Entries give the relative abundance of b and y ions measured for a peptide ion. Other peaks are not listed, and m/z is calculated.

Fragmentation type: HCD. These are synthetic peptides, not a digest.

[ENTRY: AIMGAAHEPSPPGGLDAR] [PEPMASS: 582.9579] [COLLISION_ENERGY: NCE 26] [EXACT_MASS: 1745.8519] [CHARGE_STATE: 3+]
peak;mass/charge;relative abundance (%);ion
1;175.119;2.00;y1
2;185.128;25.00;b2
3;246.156;20.00;y2
4;316.169;2.00;b3
5;343.185;10.00;y7++
6;361.183;2.00;y3
7;391.711;93.99;y8++
8;483.754;2.00;y10++
9;531.289;2.00;y5
10;531.755;3.00;b11++
11;580.282;1.00;b12++
12;588.310;10.00;y6
13;616.805;4.00;y12++
14;652.324;6.00;b7
15;685.363;50.00;y7
16;687.842;4.00;y14++
17;716.352;35.01;y15++
18;781.873;100.00;y16++
19;869.448;2.00;y9
20;965.451;35.01;b10
21;966.500;34.01;y10
22;1095.543;4.00;y11

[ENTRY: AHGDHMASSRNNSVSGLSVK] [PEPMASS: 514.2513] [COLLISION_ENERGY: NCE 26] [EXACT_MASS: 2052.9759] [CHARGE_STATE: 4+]
peak;mass/charge;relative abundance (%);ion
1;147.113;12.50;y1
2;209.103;25.00;b2
3;259.609;25.00;b5++
4;325.129;18.75;b6++
5;360.648;18.75;b7++
6;455.862;25.00;b13+++
7;503.319;6.25;y5
8;512.931;6.25;y15+++
9;518.211;43.75;b5
10;558.618;6.25;y16+++
11;590.351;37.50;y6
12;615.967;75.00;y18+++
13;624.339;6.25;y12++
14;667.855;62.50;y13++
15;683.289;18.75;b13++
16;703.373;100.00;y14++
17;768.894;25.00;y15++
18;804.850;12.50;b16++

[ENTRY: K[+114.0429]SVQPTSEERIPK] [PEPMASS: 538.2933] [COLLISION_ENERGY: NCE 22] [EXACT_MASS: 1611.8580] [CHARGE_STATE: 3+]
peak;mass/charge;relative abundance (%);ion
1;147.113;4.00;y1
2;244.166;31.01;y2
3;257.179;18.01;y4++
4;279.156;6.00;b4++
5;321.700;12.00;y5++
6;327.682;4.00;b5++
7;330.177;20.00;b2
8;378.206;24.00;b6++
9;386.222;4.00;y6++
10;429.246;18.01;b3
11;429.738;10.00;y7++
12;480.261;2.00;y8++
13;513.351;2.00;y4
14;528.788;100.00;y9++
15;557.304;45.00;b4
16;592.817;32.01;y10++
17;628.815;10.00;b10++
18;642.351;87.99;y11++
19;685.357;58.01;b11++
20;685.867;97.02;y12++
21;733.884;4.00;b12++
22;755.405;5.00;b6
23;771.436;8.00;y6
24;858.468;27.00;y7
25;959.516;3.00;y8
26;971.479;5.00;b8
27;1056.568;10.00;y9
28;1100.522;5.00;b9

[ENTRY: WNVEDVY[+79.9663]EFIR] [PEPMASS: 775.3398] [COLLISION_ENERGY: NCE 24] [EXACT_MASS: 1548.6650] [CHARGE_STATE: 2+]
peak;mass/charge;relative abundance (%);ion
1;175.119;12.00;y1
2;301.130;79.98;b2
3;400.198;41.99;b3
4;529.241;9.00;b4
5;564.314;12.00;y4
6;625.279;6.00;y9++
7;644.267;7.00;b5
8;743.336;7.00;b6
9;807.344;77.00;y5
10;906.412;25.00;y6
11;1021.439;91.02;y7
12;1150.482;100.00;y8
13;1249.550;73.00;y9
14;1363.593;21.00;y10

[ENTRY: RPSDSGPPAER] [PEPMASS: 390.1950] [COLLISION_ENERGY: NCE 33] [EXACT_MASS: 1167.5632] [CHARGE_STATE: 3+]
peak;mass/charge;relative abundance (%);ion
1;175.119;21.00;y1
2;236.629;5.00;y4++
3;254.161;4.00;b2
4;285.156;11.00;y5++
5;300.640;1.00;b6++
6;304.162;4.00;y2
7;341.193;2.00;b3
8;375.199;9.00;y3
9;433.212;2.00;b9++
10;456.220;17.00;b4
11;472.251;100.00;y4
12;543.252;7.00;b5
13;569.304;9.00;y5
14;600.274;70.02;b6
15;626.326;2.00;y6

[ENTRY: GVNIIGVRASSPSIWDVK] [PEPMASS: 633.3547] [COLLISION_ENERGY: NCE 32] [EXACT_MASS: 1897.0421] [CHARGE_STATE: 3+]
peak;mass/charge;relative abundance (%);ion
1;147.113;17.00;y1
2;157.097;25.00;b2
3;246.181;37.01;y2
4;271.140;62.01;b3
5;361.208;10.00;y3
6;384.224;18.99;b4
7;422.732;4.00;y7++
8;497.308;3.00;b5
9;547.287;12.00;y4
10;623.333;3.00;y11++
11;660.372;3.00;y5
12;672.867;4.00;y12++
13;701.378;70.02;y13++
14;747.404;3.00;y6
15;757.920;100.00;y14++
16;814.462;20.00;y15++
17;844.456;9.00;y7
18;871.483;52.98;y16++
19;931.488;3.00;y8
20;1054.600;2.00;b11

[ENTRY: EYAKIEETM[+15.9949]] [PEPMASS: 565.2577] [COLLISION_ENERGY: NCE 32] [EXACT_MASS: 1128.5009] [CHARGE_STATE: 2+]
peak;mass/charge;relative abundance (%);ion
1;166.053;100.00;y1
2;267.101;48.00;y2
3;293.113;8.00;b2
4;364.150;3.00;b3
5;396.144;4.00;y3
6;492.245;5.00;b4
7;525.186;3.00;y4
8;605.329;6.00;b5
9;638.270;3.00;y5
10;734.372;5.00;b6
11;766.365;11.00;y6
12;837.402;31.01;y7
13;863.415;5.00;b7
14;964.462;3.00;b8
15;1000.466;3.00;y8

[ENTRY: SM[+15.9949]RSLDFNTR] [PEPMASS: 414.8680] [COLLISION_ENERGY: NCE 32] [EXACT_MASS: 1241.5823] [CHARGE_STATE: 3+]
peak;mass/charge;relative abundance (%);ion
1;175.119;26.00;y1
2;196.092;4.00;b3++
3;235.075;3.00;b2
4;239.608;15.00;b4++
5;269.143;4.00;y4++
6;276.167;38.99;y2
7;296.150;2.00;b5++
8;353.663;9.00;b6++
9;390.210;98.00;y3
10;391.176;10.00;b3
11;478.208;32.01;b4
12;504.765;21.00;y8++
13;537.278;100.00;y4
14;578.282;9.00;y9++
15;591.292;16.00;b5
16;652.305;66.02;y5
17;706.319;33.01;b6
18;765.389;4.00;y6
19;852.421;3.00;y7
20;853.387;3.00;b7

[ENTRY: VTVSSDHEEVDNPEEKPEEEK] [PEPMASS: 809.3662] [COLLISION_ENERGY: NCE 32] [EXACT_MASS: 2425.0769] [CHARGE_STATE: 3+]
peak;mass/charge;relative abundance (%);ion
1;147.113;15.00;y1
2;201.123;43.99;b2
3;276.155;20.00;y2
4;300.192;1.00;b3
5;380.198;2.00;y6++
6;405.198;9.00;y3
7;444.719;2.00;y7++
8;492.717;2.00;b9++
9;509.240;1.00;y8++
10;534.241;5.00;y4
11;557.767;58.98;y9++
12;599.765;3.00;b11++
13;614.788;13.00;y10++
14;631.293;100.00;y5
15;656.786;2.00;b12++
16;672.302;3.00;y11++
17;721.836;2.00;y12++
18;726.342;5.00;b7
19;759.388;24.00;y6
20;786.357;2.00;y13++
21;850.878;3.00;y14++
22;855.384;10.00;b8
23;888.431;25.00;y7
24;919.408;13.00;y15++
25;976.921;3.00;y16++
26;984.427;18.99;b9
27;1011.450;3.00;b18++
28;1017.474;11.00;y8
29;1020.437;7.00;y17++
30;1063.953;21.00;y18++
31;1083.495;10.00;b10
32;1113.488;20.00;y19++
33;1114.526;34.01;y9
34;1164.011;9.00;y20++
35;1198.522;21.00;b11
36;1228.569;9.00;y10
37;1312.565;18.99;b12
38;1343.596;6.00;y11
39;1442.665;2.00;y12
40;1538.661;1.00;b14
41;1571.707;3.00;y13
42;1667.703;2.00;b15
43;1700.750;1.00;y14

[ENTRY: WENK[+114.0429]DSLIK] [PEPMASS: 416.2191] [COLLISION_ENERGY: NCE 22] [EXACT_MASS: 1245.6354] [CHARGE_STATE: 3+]
peak;mass/charge;relative abundance (%);ion
1;147.113;77.98;y1
2;187.144;3.00;y3++
3;230.660;3.00;y4++
4;260.197;39.99;y2
5;288.174;3.00;y5++
6;316.129;20.00;b2
7;336.659;7.00;b4++
8;373.281;26.00;y3
9;394.172;14.00;b5++
10;409.243;15.00;y6++
11;430.172;10.00;b3
12;437.688;3.00;b6++
13;460.313;75.98;y4
14;466.264;38.99;y7++
15;530.785;25.00;y8++
16;575.340;100.00;y5
17;817.478;8.00;y6
18;987.453;10.00;b7

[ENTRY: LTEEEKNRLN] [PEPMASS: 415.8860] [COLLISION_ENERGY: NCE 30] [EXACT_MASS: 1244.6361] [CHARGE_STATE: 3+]
peak;mass/charge;relative abundance (%);ion
1;133.061;11.00;y1
2;215.139;7.00;b2
3;246.145;2.00;y2
4;322.696;4.00;y5++
5;387.217;7.00;y6++
6;402.246;5.00;y3
7;451.738;14.00;y7++
8;500.757;10.00;b8++
9;516.259;35.01;y8++
10;566.783;100.00;y9++
11;644.384;16.00;y5
12;773.426;17.00;y6
13;902.469;18.99;y7